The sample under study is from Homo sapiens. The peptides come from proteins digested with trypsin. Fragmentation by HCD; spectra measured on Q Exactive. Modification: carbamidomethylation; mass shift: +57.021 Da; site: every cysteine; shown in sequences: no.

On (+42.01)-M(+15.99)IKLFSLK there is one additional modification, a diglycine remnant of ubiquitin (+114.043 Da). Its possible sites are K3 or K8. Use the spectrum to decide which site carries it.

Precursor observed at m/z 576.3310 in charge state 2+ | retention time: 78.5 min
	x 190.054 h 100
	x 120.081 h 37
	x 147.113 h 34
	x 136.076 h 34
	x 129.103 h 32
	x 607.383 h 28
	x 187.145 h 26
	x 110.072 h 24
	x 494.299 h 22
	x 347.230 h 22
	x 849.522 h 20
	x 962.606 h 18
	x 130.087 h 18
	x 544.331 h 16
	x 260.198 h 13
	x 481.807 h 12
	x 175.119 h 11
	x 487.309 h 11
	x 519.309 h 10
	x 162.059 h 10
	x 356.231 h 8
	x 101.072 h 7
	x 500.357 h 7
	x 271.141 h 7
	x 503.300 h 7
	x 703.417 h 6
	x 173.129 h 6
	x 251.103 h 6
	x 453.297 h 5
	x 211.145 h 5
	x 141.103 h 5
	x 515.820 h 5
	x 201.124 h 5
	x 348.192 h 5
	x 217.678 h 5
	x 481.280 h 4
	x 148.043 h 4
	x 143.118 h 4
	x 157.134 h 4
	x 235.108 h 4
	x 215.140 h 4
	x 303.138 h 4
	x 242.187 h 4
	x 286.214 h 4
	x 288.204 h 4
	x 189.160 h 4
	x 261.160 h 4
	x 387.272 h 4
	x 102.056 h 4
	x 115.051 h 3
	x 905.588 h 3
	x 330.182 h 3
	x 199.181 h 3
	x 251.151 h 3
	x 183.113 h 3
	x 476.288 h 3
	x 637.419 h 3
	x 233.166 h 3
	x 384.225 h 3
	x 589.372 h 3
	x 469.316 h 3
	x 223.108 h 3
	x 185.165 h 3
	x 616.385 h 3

It sits on K3: (+42.01)-M(+15.99)IK(+114.04)LFSLK. y(1) at 147.113, y(4) at 494.299 and y(5) at 607.383: consistent with K3, not with K8.

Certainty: firm
Annotation:
120.081,immonium F
129.103,y(1)-H2O
130.087,y(1)-NH3
147.113,y(1)
162.059,a(1)
173.129,internal SL-CO
183.113,internal SL-H2O
190.054,b(1)
201.124,internal SL
233.166,internal LF-CO
235.108,internal FS
242.187,y(2)-H2O
260.198,y(2)
261.160,internal LF
303.138,b(2)
330.182,internal LFS-H2O
347.230,y(3)
348.192,internal LFS
356.231,internal IK(+114.04)
469.316,internal IK(+114.04)L
476.288,y(4)-H2O
481.280,b(3)-CH4SO
481.807,y(7)²⁺
494.299,y(4)
503.300,internal K(+114.04)LF
544.331,parent-CH4SO²⁺
589.372,y(5)-H2O
607.383,y(5)
616.385,internal IK(+114.04)LF
849.522,y(6)
962.606,y(7)